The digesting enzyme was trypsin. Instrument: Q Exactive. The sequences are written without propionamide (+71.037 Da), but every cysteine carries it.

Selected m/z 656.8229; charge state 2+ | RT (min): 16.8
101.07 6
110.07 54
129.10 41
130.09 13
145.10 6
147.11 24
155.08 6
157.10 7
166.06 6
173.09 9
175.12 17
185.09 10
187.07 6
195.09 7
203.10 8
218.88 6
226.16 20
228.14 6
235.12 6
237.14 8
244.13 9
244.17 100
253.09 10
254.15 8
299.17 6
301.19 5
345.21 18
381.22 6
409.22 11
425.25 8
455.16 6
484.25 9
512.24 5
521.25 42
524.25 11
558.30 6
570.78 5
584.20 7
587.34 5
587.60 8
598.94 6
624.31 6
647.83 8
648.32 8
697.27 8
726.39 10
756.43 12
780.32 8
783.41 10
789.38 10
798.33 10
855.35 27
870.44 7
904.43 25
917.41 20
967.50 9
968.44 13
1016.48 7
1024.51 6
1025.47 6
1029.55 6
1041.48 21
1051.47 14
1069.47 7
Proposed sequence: ATVHDSDEITPK
Assignment confidence: 99%
Formula: C55H89N15O22 | Calculated monoisotopic mass: 1311.6307 Da | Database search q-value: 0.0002 | Order not fixed by the main ion series: A1-T2, S6-D7
Marked peaks:
101.07 6 ?
110.07 54 imm. H
129.10 41 y1-H2O
130.09 13 y1-NH3
145.10 6 a2
147.11 24 y1
155.08 6 b2-H2O
157.10 7 ?
166.06 6 ?
173.09 9 b2
175.12 17 ?
185.09 10 ?
187.07 6 ?
195.09 7 ?
203.10 8 ?
218.88 6 ?
226.16 20 y2-H2O
228.14 6 ?
235.12 6 ?
237.14 8 int. VH
244.13 9 ?
244.17 100 y2
253.09 10 int. HD
254.15 8 b3-H2O
299.17 6 ?
301.19 5 ?
345.21 18 y3
381.22 6 a4
409.22 11 b4
425.25 8 ?
455.16 6 int. HDSD
484.25 9 ?
512.24 5 y9-H2O++
521.25 42 y9++
524.25 11 b5
558.30 6 ?
570.78 5 y10++
584.20 7 ?
587.34 5 y5
587.60 8 ?
598.94 6 ?
624.31 6 ?
647.83 8 precursor-H2O++
648.32 8 precursor-H2O++ isotope
697.27 8 ?
726.39 10 ?
756.43 12 ?
780.32 8 ?
783.41 10 ?
789.38 10 ?
798.33 10 ?
855.35 27 b8
870.44 7 ?
904.43 25 y8
917.41 20 ?
967.50 9 ?
968.44 13 b9
1016.48 7 ?
1024.51 6 ?
1025.47 6 ?
1029.55 6 ?
1041.48 21 y9
1051.47 14 b10-H2O
1069.47 7 b10